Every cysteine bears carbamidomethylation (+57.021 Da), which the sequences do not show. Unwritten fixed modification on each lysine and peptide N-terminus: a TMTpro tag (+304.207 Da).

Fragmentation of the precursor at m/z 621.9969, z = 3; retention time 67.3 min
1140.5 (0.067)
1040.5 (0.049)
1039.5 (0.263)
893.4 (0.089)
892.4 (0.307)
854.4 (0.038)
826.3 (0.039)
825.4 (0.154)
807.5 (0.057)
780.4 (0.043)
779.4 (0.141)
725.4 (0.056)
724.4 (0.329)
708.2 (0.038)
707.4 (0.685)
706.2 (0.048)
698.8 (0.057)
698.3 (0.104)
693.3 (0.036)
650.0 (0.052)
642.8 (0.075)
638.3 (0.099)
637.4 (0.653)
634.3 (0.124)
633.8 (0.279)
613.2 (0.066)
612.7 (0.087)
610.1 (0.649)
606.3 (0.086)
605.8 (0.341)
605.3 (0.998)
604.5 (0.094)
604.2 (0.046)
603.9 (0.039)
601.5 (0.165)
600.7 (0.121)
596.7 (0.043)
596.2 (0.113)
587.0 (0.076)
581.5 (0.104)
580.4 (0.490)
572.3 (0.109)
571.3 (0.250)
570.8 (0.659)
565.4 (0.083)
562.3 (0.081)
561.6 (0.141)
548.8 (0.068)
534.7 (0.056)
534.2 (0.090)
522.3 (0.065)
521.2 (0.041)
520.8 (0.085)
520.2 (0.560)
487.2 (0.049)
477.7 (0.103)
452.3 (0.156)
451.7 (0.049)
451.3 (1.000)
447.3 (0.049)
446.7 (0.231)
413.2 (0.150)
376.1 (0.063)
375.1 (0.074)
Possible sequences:
#1 ACGADLFTSGEK 0.99
PTMs: only the fixed ones
Chemical formula: C68[13C]14H132N16[15N]4O26S
Explained intensity: 68%
From protein: peptide-methionine (R)-S-oxide reductase (KY5_6259, A0A291QIC4)
Location: 50-61
Order not fixed by the main ion series: A1-A4
Labelled peaks: 413.2 = y_5^2; 446.7 = b_6^2; 451.3 = y_1; 520.2 = b_7^2; 534.2 = y_7-H2O^2; 570.8 = b_8^2; 580.4 = y_2; 581.5 = y_2 13C; 600.7 = y_8^2; 605.3 = b_9-H2O^2; 633.8 = b_10-H2O^2; 637.4 = y_3; 638.3 = y_3 13C; 642.8 = b_10^2; 698.3 = b_11-H2O^2; 707.4 = b_11^2; 724.4 = y_4; 725.4 = y_4 13C; 779.4 = b_5; 780.4 = b_5 13C; 807.5 = y_5-H2O; 825.4 = y_5; 826.3 = y_5 13C; 892.4 = b_6; 893.4 = b_6 13C; 1039.5 = b_7; 1040.5 = b_7 13C; 1140.5 = b_8

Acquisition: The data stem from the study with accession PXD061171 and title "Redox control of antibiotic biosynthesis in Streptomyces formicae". The biological source of the sample is Streptomyces formicae. The proteins had been digested by trypsin. MS2 spectra: CID, acquired on Orbitrap Eclipse. Fragments were measured at unit resolution, so match them within 0.5 m/z.